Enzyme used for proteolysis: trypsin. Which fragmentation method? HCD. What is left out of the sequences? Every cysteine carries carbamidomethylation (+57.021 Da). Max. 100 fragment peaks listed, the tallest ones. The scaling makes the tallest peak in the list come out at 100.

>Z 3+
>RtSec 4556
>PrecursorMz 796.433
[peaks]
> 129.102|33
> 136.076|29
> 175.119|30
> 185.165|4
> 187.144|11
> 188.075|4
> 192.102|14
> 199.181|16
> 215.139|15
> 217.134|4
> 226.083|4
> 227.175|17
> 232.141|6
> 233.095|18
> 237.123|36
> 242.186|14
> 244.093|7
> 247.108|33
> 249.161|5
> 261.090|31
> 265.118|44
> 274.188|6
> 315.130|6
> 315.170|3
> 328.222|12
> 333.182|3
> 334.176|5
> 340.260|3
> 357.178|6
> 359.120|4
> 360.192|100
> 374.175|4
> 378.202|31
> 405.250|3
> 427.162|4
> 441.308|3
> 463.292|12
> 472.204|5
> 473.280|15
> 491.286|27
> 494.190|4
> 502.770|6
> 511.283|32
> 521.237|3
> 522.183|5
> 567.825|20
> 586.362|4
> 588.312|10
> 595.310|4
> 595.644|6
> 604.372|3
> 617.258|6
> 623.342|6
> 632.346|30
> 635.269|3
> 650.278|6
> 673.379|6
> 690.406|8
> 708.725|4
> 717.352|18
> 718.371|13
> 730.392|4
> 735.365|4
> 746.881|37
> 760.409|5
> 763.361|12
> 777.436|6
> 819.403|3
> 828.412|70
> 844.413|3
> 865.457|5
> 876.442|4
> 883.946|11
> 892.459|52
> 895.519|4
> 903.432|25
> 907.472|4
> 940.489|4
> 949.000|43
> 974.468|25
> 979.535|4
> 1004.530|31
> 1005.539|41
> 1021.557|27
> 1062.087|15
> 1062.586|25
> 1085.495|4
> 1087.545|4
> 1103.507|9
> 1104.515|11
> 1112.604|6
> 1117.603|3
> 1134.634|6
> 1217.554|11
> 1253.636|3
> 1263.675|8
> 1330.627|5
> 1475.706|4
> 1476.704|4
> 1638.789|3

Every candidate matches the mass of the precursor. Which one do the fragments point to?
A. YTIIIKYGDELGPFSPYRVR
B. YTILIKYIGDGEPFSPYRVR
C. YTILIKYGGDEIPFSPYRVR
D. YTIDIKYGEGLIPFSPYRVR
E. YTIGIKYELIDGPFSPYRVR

Candidate C.

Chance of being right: 99%
Explained peaks:
136.076,immonium Y
175.119,y(1)
187.144,int(TI-CO)
199.181,int(IL-CO)
215.139,int(TI)
227.175,int(IL)
237.123,a(2)
242.186,int(IK)
247.108,b(2)-H2O
265.118,b(2)
274.188,y(2)
328.222,int(TIL)
340.260,int(ILI)
359.120,int(GGDE)
360.192,b(3)-H2O
378.202,b(3)
405.250,int(IKY)
441.308,int(TILI)
463.292,a(4)
473.280,b(4)-H2O
491.286,b(4)
502.770,y(8)-NH3(2+)
511.283,y(8)(2+)
567.825,y(9)(2+)
586.362,b(5)-H2O
604.372,b(5)
623.342,y(10)-H2O(2+)
632.346,y(10)(2+)
673.379,y(5)-NH3
690.406,y(5)
718.371,y(12)(2+)
746.881,y(13)(2+)
760.409,y(6)-NH3
777.436,y(6)
819.403,y(14)-H2O(2+)
828.412,y(14)(2+)
883.946,y(15)-NH3(2+)
892.459,y(15)(2+)
907.472,y(7)-NH3
940.489,y(16)-NH3(2+)
949.000,y(16)(2+)
1004.530,y(8)-NH3
1005.539,y(17)(2+)
1021.557,y(8)
1062.087,y(18)(2+)
1062.586,y(18)(2+) iso1
1112.604,y(19)(2+)
1134.634,y(9)
1253.636,b(11)
1263.675,y(10)
1638.789,y(14)-NH3
Likely interfering peptide: MELNEAWEDLQGR, charge 2, m/z 795.87; its peaks: y(2) 232.141, b(2) 261.090, b(3) 374.175, y(5) 588.312, b(5) 617.258, y(6) 717.352, y(7) 903.432, y(8) 974.468, y(9) 1103.507, y(10) 1217.554